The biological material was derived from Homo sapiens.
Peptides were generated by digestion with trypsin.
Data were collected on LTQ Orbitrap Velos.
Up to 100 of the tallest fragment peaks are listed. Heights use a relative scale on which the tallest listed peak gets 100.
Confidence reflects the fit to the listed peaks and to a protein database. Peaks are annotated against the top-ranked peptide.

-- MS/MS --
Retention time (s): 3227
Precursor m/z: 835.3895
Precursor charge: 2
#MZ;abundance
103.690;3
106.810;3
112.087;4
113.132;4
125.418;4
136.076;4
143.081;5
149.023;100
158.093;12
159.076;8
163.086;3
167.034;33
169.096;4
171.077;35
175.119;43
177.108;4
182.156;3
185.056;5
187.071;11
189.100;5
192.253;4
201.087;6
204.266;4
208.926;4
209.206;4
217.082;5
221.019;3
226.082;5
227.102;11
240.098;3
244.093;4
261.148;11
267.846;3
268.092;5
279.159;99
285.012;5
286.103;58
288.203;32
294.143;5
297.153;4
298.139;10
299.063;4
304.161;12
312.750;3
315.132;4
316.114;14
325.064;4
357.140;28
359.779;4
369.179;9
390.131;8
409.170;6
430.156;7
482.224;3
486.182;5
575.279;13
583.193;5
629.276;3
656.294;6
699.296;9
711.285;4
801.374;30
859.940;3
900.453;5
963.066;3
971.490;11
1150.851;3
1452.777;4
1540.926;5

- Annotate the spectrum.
  175.119 → y1+
304.161 → y2+
575.279 → y5+
801.374 → y7+
171.077 → b1+
286.103 → b2+
357.140 → b3+
486.182 → b4+
699.296 → b6+
158.093 → y1-NH3+
268.092 → b2-H2O+
143.081 → a1+
298.139 → int PEA
315.132 → int AEN
316.114 → int DAE
369.179 → int PEAA
430.156 → int DAEN
112.087 → imm. R-NH3

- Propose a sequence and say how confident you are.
  (+42.01)-QDAENVAVPEAAEER - very high, 99%

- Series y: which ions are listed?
  y1, y2, y5 and y7.

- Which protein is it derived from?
  Eukaryotic translation initiation factor 3 subunit B (EIF3B, P55884), residues 2 to 16.